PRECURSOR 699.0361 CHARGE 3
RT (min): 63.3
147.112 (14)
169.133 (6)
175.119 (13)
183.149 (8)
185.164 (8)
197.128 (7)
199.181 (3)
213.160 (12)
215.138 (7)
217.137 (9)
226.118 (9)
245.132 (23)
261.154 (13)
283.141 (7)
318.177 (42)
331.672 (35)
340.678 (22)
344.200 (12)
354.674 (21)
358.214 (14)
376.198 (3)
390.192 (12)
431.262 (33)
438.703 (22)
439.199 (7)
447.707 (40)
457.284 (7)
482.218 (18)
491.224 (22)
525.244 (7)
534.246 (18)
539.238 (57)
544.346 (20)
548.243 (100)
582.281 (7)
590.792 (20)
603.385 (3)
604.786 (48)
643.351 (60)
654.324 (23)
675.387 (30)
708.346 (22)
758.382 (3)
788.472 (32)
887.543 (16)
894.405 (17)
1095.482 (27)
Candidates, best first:
  ELRD(+57.02)HADSNIVIMLIGNK, probability 0.30
  E(+57.02)LRDHADSNIVIMLIGNK, probability 0.20
  ELRDH(+57.02)ADSNIVIMLIGNK, probability 0.15
  (+57.02)-ELRDHADSNIVIMLIGNK, probability 0.05
  anything else, probability 0.30
Ions assigned (best match): 147.11 = y1, 185.16 = int IV-CO, 213.16 = int IV, 215.14 = a2, 217.14 = int IM-CO, 245.13 = int IM, 261.15 = y2, 318.18 = y3, 344.20 = int VIM, 354.67 = b5++, 358.21 = int IML, 390.19 = b6++, 431.26 = y4, 438.70 = b7-H2O++, 439.20 = b7-NH3++, 447.71 = b7++, 457.28 = int IVIM, 482.22 = b8-H2O++, 491.22 = b8++, 539.24 = b9-H2O++, 544.35 = y5, 548.24 = b9++, 604.79 = b10++, 654.32 = b11++, 675.39 = y6, 708.35 = b5, 788.47 = y7, 887.54 = y8, 894.41 = b7, 1095.48 = b9

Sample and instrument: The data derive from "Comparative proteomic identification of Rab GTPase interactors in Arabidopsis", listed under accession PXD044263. Sample: Arabidopsis thaliana. The sample: strain: Col-0; material: roots; treatment: naphthyl acetic acid; dose: 5 µM; time: 3 days after treatment (17 days growth); medium: 0.3x Murashige and Skoog, 1% sucrose, liquid; extract: anti-GFP co-immunoprecipitation of crosslinked microsomes. Digestion was done with trypsin. These spectra were measured on Q Exactive.